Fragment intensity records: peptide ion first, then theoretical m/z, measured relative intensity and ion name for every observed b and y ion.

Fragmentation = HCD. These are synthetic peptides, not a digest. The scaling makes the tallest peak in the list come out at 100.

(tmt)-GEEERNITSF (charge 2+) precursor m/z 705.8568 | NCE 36
166.086 35 y1
253.118 41 y2
287.192 12 b1
354.166 12 y3
415.714 53 b5++
416.234 47 b2
472.735 53 b6++
529.277 18 b7++
545.277 100 b3
579.801 35 b8++
623.317 71 b9++
674.319 71 b4
737.394 71 y6
830.421 12 b5
866.437 71 y7
944.464 6 b6
995.479 35 y8
1124.522 18 y9

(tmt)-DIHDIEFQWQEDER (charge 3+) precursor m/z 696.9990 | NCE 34
175.119 8 y1
298.174 22 b3++
304.162 29 y2
345.197 10 b1
355.687 100 b4++
412.229 20 b5++
419.188 4 y3
458.281 14 b2
476.750 51 b6++
548.231 7 y4
550.285 12 b7++
595.340 8 b3
614.314 7 b8++
676.290 12 y5
707.354 1 b9++
710.367 20 b4
823.451 5 b5
862.369 25 y6
952.494 7 b6
990.428 8 y7
1099.562 2 b7
1137.496 8 y8
1227.621 1 b8
1266.539 5 y9
1379.623 2 y10

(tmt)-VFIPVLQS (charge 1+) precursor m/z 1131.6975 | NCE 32
234.108 1 y2
329.239 20 b1
347.193 3 y3
476.307 84 b2
543.314 13 y5
589.391 100 b3
656.398 2 y6
686.444 5 b4
785.512 23 b5
898.596 14 b6
1026.655 8 b7

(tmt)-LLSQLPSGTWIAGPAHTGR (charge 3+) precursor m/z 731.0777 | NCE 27
175.119 3 y1
232.140 7 y2
319.672 10 y6++
333.188 7 y3
343.254 3 b1
348.183 27 y7++
383.701 20 y8++
440.243 10 y9++
456.338 7 b2
470.247 7 y4
533.283 17 y10++
612.318 7 y12++
638.337 37 y6
671.429 33 b4
695.358 90 y7
704.360 37 y14++
766.395 100 y8
784.513 97 b5
879.480 40 y9
968.598 7 b7
1025.619 7 b8
1065.559 10 y10
1126.667 23 b9
1310.660 7 y13
1312.746 13 b10

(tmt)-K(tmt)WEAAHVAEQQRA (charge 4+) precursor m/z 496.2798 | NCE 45
246.156 4 y2
294.218 4 b1++
374.215 10 y3
387.257 9 b2++
394.566 2 b6+++
451.268 11 b8+++
451.779 96 b3++
487.297 100 b4++
502.273 13 y4
522.816 76 b5++
587.428 3 b1
591.345 9 b6++
631.316 32 y5
702.353 41 y6
801.421 11 y7
902.550 5 b3
973.587 10 b4
1044.624 7 b5

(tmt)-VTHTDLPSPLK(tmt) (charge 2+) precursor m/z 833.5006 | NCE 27
329.239 39 b1
376.276 33 y1
430.286 22 b2
567.345 17 b3
586.413 31 y3
618.861 7 y9++
668.393 16 b4
669.385 18 y10++
673.445 6 y4
770.497 95 y5
783.420 100 b5
883.581 86 y6
896.504 75 b6
998.608 21 y7
1080.589 8 b8
1099.656 22 y8
1236.715 16 y9
1290.725 7 b10
1337.763 23 y10

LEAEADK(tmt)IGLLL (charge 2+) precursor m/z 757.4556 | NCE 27
243.134 31 b2
245.186 35 y2
314.171 16 b3
415.292 6 y4
443.214 13 b4
493.771 28 b7++
528.376 12 y5
550.313 22 b8++
578.824 62 b9++
629.278 6 b6
635.366 100 b10++
636.392 6 y10++
691.908 41 b11++
700.914 23 y11++
885.633 8 y6
986.536 23 b7
1000.660 17 y7
1071.698 16 y8
1099.620 27 b8
1156.641 10 b9
1200.740 5 y9
1269.725 19 b10
1271.777 13 y10

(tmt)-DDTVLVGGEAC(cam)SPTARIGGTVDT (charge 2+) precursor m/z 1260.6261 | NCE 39
345.197 26 b1
460.224 100 b2
561.272 84 b3
660.340 87 b4
773.424 82 b5
818.437 3 y8
872.493 27 b6
889.474 3 y9
929.514 7 b7
929.962 4 b16++
986.536 5 b8
1043.526 3 b19++
1087.574 10 y11
1094.049 2 b20++
1115.578 7 b9
1143.583 1 b21++
1174.606 4 y12
1186.615 4 b10
1201.097 8 b22++
1334.637 3 y13
1346.646 3 b11
1405.674 8 y14
1433.678 2 b12
1534.717 1 y15
1591.738 3 y16
1648.760 13 y17
1747.828 6 y18
1860.912 4 y19
1959.980 2 y20

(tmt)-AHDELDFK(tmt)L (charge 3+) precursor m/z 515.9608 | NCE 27
132.102 2 y1
219.637 4 b2++
277.150 19 b3++
301.207 1 b1
318.718 2 y3++
341.672 100 b4++
398.214 39 b5++
432.773 2 y5++
438.266 7 b2
455.727 92 b6++
489.360 30 y2
529.261 6 b7++
553.293 5 b3
636.428 19 y3
682.336 10 b4
751.455 24 y4
795.420 2 b5
864.539 5 y5
910.447 4 b6